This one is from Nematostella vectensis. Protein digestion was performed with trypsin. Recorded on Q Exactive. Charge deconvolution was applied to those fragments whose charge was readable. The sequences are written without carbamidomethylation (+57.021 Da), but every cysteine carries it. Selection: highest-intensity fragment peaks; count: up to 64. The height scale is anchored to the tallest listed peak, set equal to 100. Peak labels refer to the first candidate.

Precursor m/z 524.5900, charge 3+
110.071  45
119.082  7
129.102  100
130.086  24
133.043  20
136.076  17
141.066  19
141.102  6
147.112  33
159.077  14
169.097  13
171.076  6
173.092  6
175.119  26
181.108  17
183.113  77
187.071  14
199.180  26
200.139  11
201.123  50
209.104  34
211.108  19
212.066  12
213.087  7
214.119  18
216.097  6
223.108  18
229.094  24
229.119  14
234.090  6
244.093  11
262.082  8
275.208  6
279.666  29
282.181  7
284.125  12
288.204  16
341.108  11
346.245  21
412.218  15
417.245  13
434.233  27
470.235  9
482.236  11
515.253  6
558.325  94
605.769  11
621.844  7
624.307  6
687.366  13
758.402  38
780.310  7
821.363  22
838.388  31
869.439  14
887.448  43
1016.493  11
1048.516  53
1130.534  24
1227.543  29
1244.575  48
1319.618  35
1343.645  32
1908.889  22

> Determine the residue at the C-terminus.
It is lysine (K).

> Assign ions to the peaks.
147.112 y1 | 275.208 y2 | 346.245 y3 | 558.325 y5 | 279.666 y5(2+) | 687.366 y6 | 758.402 y7 | 887.448 y8 | 1016.493 y9 | 1130.534 y10 | 1244.575 y11 | 1343.645 y12 | 229.119 b2 | 129.102 y1-H2O | 130.086 y1-NH3 | 869.439 y8-H2O | 1227.543 y11-NH3 | 211.108 b2-H2O | 201.123 a2 | 284.125 internal PDA | 412.218 internal PDAK

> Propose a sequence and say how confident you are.
EVVNNEEAEPDAKK 99%

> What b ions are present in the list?
b2.